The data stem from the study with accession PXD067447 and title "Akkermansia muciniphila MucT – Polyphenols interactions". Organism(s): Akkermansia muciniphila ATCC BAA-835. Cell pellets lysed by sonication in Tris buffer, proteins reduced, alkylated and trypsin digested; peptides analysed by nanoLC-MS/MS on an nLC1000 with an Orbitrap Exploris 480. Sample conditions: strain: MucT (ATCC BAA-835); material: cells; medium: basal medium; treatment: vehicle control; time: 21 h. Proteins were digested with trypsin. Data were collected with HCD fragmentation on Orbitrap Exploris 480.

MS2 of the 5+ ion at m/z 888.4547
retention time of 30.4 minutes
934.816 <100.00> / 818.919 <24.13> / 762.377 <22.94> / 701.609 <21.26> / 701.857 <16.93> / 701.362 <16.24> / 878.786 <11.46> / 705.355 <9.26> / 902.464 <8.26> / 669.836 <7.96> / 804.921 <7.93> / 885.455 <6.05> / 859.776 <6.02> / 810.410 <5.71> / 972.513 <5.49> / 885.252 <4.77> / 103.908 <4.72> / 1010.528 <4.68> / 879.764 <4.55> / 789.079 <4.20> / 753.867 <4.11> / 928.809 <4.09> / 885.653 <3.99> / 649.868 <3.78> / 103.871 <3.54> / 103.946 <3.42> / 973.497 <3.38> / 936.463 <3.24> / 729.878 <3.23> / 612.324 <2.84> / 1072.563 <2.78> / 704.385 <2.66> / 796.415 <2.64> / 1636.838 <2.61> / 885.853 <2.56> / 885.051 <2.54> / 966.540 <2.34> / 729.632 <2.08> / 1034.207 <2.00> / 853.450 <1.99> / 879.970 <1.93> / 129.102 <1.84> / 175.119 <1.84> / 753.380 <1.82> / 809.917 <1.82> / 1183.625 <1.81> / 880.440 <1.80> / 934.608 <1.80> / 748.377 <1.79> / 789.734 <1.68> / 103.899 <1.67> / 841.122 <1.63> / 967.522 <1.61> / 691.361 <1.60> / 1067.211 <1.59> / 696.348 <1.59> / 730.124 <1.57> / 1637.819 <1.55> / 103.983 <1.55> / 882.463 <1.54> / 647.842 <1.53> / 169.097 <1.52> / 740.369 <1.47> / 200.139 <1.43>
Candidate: NDKRPEILGAEDANLPAGPDTISYTSWLDNRKGRPMNVAR
Assignment confidence: 0.90
Lower-ranked matches: none
Monoisotopic mass: 4437.2248 Da
Bonds covered: 15 of 39
Observed mass: 4437.237 Da
Fragment matches: y1 = 175.119; y11++ = 649.868; y20+++ = 789.079; y22+++ = 859.776; y23+++ = 878.786; y24+++ = 902.464; y25+++ = 934.816; y26+++ = 972.513; y27+++ = 1010.528; y28+++ = 1034.207; b6 = 740.369; b7 = 853.450; b8 = 966.540; b11++ = 612.324; b12++ = 669.836; b13++ = 705.355; b14++ = 762.377; b15 = 1636.838; b15++ = 818.919; b25+++ = 880.440; b13-H2O++ = 696.348; b14-H2O++ = 753.380; b14-NH3++ = 753.867; b15-H2O++ = 809.917; b15-NH3++ = 810.410; prec-NH3^5 = 885.051; int PA = 169.097; prec-NH3^5 isotope = 885.252; prec-NH3^5 2nd isotope = 885.455; prec-NH3^5 3rd isotope = 885.653